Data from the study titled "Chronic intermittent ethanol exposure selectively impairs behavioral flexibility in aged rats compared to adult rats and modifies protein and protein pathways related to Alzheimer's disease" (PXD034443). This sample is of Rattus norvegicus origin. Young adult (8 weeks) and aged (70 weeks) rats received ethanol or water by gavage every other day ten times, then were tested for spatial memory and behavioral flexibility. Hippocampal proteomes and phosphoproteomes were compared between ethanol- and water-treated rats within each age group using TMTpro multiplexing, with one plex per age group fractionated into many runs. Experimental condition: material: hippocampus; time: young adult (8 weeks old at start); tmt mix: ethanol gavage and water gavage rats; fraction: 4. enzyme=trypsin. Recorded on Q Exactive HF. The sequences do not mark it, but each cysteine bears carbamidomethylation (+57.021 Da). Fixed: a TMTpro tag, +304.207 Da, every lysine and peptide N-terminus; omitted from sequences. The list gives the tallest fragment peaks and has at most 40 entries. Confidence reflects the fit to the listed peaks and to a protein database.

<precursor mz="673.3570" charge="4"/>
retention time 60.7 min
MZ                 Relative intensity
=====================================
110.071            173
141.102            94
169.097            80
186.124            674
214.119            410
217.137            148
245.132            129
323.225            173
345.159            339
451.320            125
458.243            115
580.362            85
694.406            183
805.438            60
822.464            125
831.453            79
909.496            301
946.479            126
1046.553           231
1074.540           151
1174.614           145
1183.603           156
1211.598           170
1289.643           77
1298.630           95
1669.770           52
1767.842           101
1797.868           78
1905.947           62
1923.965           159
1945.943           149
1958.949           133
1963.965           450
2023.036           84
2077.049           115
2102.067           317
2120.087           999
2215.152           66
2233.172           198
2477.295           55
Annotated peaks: 451.32 -> y(1) | 580.36 -> y(2) | 694.41 -> y(3) | 822.46 -> y(4) | 909.50 -> y(5) | 1046.55 -> y(6) | 1174.61 -> y(8) | 1289.64 -> y(9) | 805.44 -> y(4)-NH3 | 1797.87 -> y(15)-H2O | 110.07 -> immonium H
Peptide matches:
1. NVMLLPVGSADDGAHSQNEK	90%
Modified residues: only the fixed ones
Matched intensity: 21%
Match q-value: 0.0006